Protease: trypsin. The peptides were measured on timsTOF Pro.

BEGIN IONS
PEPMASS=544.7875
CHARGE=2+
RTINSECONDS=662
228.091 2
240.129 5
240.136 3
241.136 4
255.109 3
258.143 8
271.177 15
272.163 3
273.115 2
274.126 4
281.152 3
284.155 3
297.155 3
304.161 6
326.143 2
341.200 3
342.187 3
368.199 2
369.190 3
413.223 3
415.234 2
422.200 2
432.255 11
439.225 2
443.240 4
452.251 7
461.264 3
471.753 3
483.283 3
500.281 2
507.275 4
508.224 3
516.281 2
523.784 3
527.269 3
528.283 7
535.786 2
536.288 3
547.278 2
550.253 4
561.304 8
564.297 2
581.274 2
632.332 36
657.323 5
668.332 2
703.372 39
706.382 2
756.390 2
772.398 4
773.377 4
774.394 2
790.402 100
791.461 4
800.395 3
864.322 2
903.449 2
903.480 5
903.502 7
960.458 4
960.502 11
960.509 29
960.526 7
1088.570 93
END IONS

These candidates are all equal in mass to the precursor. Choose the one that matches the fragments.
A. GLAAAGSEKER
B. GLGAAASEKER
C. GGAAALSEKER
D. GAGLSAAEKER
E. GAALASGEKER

D - GAGLSAAEKER. Totals of matched b and y ions: 6 for A, 7 for B, 8 for C, 12 for D and 7 for E.

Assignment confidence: high, 99%
Assignments: 240.136 EK-18 internal; 258.143 EK internal; 304.161 y2; 368.199 b5-18; 415.234 y3-17; 432.255 y3; 439.225 b6-18; 443.240 y8-18^2; 452.251 y8^2; 471.753 y9-18^2; 500.281 a7; 507.275 y10-18^2; 516.281 y10^2; 528.283 b7; 535.786 prec-18^2; 561.304 y4; 632.332 y5; 657.323 b8; 703.372 y6; 772.398 y7-18; 773.377 y7-17; 790.402 y7; 903.480 y8; 960.509 y9; 1088.570 prec